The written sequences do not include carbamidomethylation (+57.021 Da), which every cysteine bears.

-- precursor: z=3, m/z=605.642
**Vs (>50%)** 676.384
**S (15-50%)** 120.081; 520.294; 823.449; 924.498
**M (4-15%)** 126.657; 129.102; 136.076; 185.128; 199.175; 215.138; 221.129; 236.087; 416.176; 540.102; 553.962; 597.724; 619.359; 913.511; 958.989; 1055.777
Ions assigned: 520.294 -> y4, 619.359 -> y5 +V, 676.384 -> y6 +G, 823.449 -> y7 +F, 924.498 -> y8 +T, 185.128 -> b2 +IA, 215.138 -> int(IT), 416.176 -> int(QEAS), 120.081 -> imm. F, 136.076 -> imm. Y
Candidate: IAYQEASQTFGVITMR - fairly high
Matched intensity: 80%
Cleavages seen: 6 of 15
Precursor neutral mass: 1813.904 Da

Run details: Species listed for the study: Spodoptera frugiperda and Trichoplusia ni. Experimental condition: strain: High Five; material: cells; extract: tryptic peptides, high pH reversed-phase prefractionated; method: MaxQuant Andromeda peak list, HCD FTMS. The digest was prepared with trypsin. Charge deconvolution was applied to those fragments whose charge was readable.